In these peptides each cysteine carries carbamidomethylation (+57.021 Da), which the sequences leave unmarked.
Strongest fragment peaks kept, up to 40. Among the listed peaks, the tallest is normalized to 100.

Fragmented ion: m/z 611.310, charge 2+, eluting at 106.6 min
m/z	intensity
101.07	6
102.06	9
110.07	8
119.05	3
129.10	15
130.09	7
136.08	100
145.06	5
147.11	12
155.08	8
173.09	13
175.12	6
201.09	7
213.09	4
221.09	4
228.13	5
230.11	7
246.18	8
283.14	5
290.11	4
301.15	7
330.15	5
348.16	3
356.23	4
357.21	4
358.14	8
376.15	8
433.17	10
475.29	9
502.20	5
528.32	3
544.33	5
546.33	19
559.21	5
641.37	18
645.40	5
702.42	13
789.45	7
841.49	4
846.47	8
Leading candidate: (pyro)-QTYGSGVATQVK
P(correct): 99%
Molecular formula: C53H84N14O19; Monoisotopic mass: 1220.6037 Da; Intensity explained: 82%; Protein: Leucine-specific-binding protein LivK (L490_2724, A0ABR4RJF3); Taxon: Bordetella bronchiseptica; Order not fixed by the main ion series: Q1-T2, T9-Q10
What each peak is:
mz,ion
101.07,imm Q
129.10,y1-18
130.09,y1-17
136.08,imm Y
145.06,internal GS
147.11,y1
155.08,internal AT-18
173.09,internal AT
213.09,b2
221.09,internal YG
228.13,internal QV
230.11,internal TQ
246.18,y2
283.14,internal ATQ-18
301.15,internal ATQ
348.16,a3
356.23,y3-18
357.21,y3-17
358.14,b3-18
376.15,b3
433.17,b4
475.29,y4
502.20,b5-18
528.32,y5-18
546.33,y5
559.21,b6-18
645.40,y6
702.42,y7
789.45,y8
846.47,y9

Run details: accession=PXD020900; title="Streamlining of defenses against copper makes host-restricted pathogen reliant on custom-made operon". Species of origin: Bordetella bronchiseptica. Recorded for this sample: material: cells; medium: Stainer-Scholte medium. The sample was digested using trypsin. The data come from Q Exactive.